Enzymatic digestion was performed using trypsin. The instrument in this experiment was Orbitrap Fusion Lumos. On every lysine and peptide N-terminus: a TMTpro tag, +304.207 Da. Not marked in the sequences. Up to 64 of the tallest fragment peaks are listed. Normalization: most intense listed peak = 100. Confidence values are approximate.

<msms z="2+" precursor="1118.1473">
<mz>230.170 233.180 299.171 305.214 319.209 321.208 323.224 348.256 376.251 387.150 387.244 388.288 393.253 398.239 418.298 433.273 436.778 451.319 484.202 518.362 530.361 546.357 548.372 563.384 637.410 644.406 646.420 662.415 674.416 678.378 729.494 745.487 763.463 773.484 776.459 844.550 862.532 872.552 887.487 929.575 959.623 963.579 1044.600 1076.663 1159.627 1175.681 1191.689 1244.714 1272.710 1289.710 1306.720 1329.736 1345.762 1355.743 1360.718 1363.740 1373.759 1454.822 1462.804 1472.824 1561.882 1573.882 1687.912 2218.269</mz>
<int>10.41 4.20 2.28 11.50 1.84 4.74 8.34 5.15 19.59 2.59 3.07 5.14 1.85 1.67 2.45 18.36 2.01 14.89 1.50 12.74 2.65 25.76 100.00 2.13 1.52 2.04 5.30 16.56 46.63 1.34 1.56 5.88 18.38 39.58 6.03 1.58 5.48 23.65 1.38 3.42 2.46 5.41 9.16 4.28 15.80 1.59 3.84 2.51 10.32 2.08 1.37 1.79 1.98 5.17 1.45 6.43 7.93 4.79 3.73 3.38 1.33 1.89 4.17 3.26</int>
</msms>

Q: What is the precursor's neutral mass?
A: Neutral mass = 2 × (m/z − 1.00728) = 2234.280 Da.

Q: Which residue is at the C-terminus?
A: It is lysine (K).

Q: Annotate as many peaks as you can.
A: 451.32 [y1]; 548.37 [y2]; 662.42 [y3]; 763.46 [y4]; 862.53 [y5]; 963.58 [y6]; 1076.66 [y7]; 1191.69 [y8]; 1306.72 [y9]; 1363.74 [y10]; 1462.80 [y11]; 1561.88 [y12]; 376.25 [b1]; 433.27 [b2]; 546.36 [b3]; 674.42 [b4]; 773.48 [b5]; 872.55 [b6]; 929.58 [b7]; 1044.60 [b8]; 1159.63 [b9]; 1272.71 [b10]; 1373.76 [b11]; 1472.82 [b12]; 1573.88 [b13]; 1687.91 [b14]; 530.36 [y2-H2O]; 644.41 [y3-H2O]; 1355.74 [b11-H2O]; 1454.82 [b12-H2O]; 348.26 [a1]; 518.36 [a3]; 646.42 [a4]; 745.49 [a5]; 1244.71 [a10]; 1345.76 [a11]; 299.17 [internal-GIQ]; 387.15 [internal-VGDD]; 398.24 [internal-GIQV]; 305.21 [intact tag]

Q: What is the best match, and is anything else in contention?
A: AGIQVVGDDLTVTNPK, 0.99